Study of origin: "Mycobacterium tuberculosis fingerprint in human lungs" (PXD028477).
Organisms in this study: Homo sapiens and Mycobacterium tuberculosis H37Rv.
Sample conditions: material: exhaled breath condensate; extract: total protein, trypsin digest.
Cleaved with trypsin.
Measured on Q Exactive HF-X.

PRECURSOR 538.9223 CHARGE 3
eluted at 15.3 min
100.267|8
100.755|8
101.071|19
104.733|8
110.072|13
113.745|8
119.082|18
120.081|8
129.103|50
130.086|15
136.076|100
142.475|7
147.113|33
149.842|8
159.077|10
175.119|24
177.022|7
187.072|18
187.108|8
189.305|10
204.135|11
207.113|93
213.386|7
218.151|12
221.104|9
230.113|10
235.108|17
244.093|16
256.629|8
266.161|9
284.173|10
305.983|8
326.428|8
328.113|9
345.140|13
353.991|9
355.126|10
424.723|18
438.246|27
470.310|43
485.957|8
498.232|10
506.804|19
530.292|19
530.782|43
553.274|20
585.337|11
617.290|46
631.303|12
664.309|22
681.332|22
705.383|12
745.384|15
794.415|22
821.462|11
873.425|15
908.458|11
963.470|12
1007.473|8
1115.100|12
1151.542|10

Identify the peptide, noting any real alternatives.
AYTQDQNLQDGPHK (confidence 99%)

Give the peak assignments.
101.071 = Imm-Q, 110.072 = Imm-H, 129.103 = y1-H2O, 130.086 = y1-NH3, 136.076 = Imm-Y, 147.113 = y1, 207.113 = a2, 235.108 = b2, 266.161 = y2-H2O, 284.173 = y2, 345.140 = int(TQD), 438.246 = y4, 553.274 = y5, 631.303 = y11-H2O++, 664.309 = y6-NH3, 681.332 = y6, 794.415 = y7, 908.458 = y8, 1151.542 = y10

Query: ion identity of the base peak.
At m/z 136.076: Imm-Y, corresponding to the immonium ion of tyrosine.

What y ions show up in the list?
y1, y2, y4, y5, y6, y7, y8 and y10.

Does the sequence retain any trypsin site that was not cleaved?
None present.